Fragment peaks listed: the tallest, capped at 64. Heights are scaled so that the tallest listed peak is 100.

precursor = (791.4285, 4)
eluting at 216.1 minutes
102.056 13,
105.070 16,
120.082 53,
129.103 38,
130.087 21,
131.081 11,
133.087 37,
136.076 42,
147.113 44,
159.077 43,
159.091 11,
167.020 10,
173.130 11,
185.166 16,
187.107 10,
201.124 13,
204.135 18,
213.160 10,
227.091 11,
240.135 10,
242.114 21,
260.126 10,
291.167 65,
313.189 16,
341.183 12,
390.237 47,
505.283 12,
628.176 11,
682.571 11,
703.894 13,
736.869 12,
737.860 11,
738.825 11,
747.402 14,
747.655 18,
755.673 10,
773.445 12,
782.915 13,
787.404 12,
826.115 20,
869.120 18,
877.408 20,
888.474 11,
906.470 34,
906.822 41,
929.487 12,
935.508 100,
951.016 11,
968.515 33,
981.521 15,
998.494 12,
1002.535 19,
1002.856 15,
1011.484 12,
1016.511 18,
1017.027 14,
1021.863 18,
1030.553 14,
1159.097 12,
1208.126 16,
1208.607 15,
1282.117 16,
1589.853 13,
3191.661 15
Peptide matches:
1. TGTVSLEVRLLEASRAFEVSEN[+0.9840]GNLVVSGK: high, 85%
Molecular formula: C136H228N38O48 | Matched intensity: 51% | Bonds covered: 11 of 29 | From protein: Fatty acid synthase (FASN, P49327) | Residues: 928-957
Fragment annotation: immonium E (102.06) | immonium F (120.08) | y1-H2O (129.10) | y1-NH3 (130.09) | a2 (131.08) | y1 (147.11) | b2 (159.08) | int. TV-CO (173.13) | int. LV-CO (185.17) | y2-NH3 (187.11) | int. TV (201.12) | y2 (204.14) | int. LV (213.16) | b3-H2O (242.11) | b3 (260.13) | y3 (291.17) | b4-H2O (341.18) | y4 (390.24) | y8 (773.45) | b8 (787.40) | y9 (888.47) | y25³⁺ (906.47) | y26³⁺ (935.51) | y27³⁺ (968.52)

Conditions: Derived from Homo sapiens. Conditions of this sample: method: Q Exactive, LC-MS/MS. Proteolysis: trypsin. Acquired with HCD fragmentation.